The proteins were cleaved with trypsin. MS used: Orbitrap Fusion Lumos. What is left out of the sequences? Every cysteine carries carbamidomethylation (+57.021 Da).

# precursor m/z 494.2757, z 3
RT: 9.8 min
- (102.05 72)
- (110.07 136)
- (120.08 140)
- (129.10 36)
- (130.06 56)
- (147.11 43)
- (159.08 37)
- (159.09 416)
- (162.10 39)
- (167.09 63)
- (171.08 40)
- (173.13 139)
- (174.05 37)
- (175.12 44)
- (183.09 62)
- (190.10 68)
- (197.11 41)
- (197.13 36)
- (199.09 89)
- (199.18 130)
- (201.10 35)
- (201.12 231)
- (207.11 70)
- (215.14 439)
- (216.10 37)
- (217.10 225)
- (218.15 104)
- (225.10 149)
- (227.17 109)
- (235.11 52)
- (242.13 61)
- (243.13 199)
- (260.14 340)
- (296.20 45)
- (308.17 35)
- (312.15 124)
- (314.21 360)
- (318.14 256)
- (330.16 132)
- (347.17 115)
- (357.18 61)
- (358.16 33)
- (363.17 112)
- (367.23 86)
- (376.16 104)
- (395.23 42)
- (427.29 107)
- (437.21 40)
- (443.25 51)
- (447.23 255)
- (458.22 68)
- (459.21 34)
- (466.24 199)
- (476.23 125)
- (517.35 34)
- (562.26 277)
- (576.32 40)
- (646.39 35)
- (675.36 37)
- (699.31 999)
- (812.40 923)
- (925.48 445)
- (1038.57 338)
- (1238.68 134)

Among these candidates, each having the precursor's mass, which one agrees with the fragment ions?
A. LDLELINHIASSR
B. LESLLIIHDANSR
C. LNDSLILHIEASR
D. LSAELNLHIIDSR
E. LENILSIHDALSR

Final answer: B, LESLLIIHDANSR.

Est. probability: 99%
Marked peaks: 699.31 (y6); 812.40 (y7); 925.48 (y8); 215.14 (a2); 314.21 (int SLL); 1038.57 (y9); 562.26 (y5); 447.23 (y4); 201.12 (int SL); 243.13 (b2); 173.13 (int SL-CO); 110.07 (Imm-H); 1238.68 (y11); 330.16 (b3); 199.18 (int LL-CO); 312.15 (b3-H2O); 227.17 (int LL); 427.29 (int SLLI); 102.05 (Imm-E); 443.25 (b4); 296.20 (int SLL-H2O); 175.12 (y1); 437.21 (int IHDA); 675.36 (y12-H2O²⁺)